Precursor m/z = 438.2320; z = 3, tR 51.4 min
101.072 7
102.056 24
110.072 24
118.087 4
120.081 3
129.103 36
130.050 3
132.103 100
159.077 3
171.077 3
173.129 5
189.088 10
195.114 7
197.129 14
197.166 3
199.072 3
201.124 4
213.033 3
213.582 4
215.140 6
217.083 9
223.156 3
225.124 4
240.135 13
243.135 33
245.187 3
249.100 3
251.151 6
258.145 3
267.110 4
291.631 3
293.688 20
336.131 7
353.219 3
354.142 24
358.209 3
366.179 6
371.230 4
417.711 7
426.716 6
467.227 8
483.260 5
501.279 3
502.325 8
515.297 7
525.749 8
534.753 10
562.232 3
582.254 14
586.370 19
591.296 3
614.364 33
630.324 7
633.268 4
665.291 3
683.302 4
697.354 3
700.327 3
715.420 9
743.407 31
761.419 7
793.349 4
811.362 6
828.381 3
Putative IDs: {"SEHLDTQKELL": "firm, 99%"}
Mods: none; Precursor error: +5.4 ppm; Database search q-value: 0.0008; From protein: Kinesin-like protein KIF20A (KIF20A, O95235); Taxon: Homo sapiens; Residues whose order the peaks leave open: S1-E2, K8-E9
Annotation: 132.103 is y1, 354.142 is b3, 102.056 is E immonium, 110.072 is H immonium, 582.254 is b5, 534.753 is b9++, 189.088 is a2, 217.083 is b2, 467.227 is b4, 525.749 is b9-H2O++, 502.325 is y4, 336.131 is b3-H2O, 101.072 is Q immonium, 811.362 is b7, 366.179 is HLD internal, 683.302 is b6, 793.349 is b7-H2O, 371.230 is KEL internal, 199.072 is b2-H2O, 665.291 is b6-H2O, 291.631 is b5++, 591.296 is b10++, 358.209 is TQK internal, 245.187 is y2, 353.219 is KEL-H2O internal

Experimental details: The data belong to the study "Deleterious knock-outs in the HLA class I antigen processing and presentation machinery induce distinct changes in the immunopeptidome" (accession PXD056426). Source species: Homo sapiens. HLA-I complexes immunoprecipitated with cross-linked W6/32 antibody from 10^8 cells, C18 desalting, iRT spike-in; Easy-nLC 1200 with 450 mm C18 column, 120 min gradient, Q Exactive HF-X, DDA Top20 and DIA. Sample details: strain: HAP1; material: cultured cells; extract: HLA class I immunopeptides (W6/32 immunoprecipitation). Proteolytic digestion was not part of the sample preparation. Fragmentation: HCD.